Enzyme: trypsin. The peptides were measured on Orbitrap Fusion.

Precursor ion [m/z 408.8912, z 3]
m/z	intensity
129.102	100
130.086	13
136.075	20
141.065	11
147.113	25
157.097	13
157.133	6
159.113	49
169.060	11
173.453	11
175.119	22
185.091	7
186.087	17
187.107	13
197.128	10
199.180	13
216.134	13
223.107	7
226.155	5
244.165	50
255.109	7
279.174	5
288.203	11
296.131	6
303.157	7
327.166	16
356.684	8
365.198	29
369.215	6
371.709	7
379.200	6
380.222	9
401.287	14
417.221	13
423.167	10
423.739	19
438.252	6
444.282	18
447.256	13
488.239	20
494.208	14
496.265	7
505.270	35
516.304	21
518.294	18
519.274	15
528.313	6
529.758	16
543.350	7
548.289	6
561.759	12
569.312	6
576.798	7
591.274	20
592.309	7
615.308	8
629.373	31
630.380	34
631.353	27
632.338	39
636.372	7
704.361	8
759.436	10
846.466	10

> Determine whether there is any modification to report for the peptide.
No modifications to list.

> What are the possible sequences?
SKYSKDDIIR 99%

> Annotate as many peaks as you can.
505.27 y8²⁺; 175.12 y1; 136.08 immonium Y; 423.74 y7²⁺; 401.29 y3; 216.13 b2; 288.20 y2; 846.47 y7; 759.44 y6; 380.22 y6²⁺; 496.27 y8-H2O²⁺; 371.71 y6-NH3²⁺; 379.20 b3; 569.31 y9²⁺

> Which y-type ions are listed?
y1, y2, y3, y6, y7, y8 and y9.

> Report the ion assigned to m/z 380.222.
Assignment for m/z 380.222: y6²⁺, i.e. the last 6 residues (KDDIIR), charge 2+.

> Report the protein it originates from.
Glutamine synthetase (glnA, A0ABV1DCY4, Enterocloster hominis), residues 2 to 11.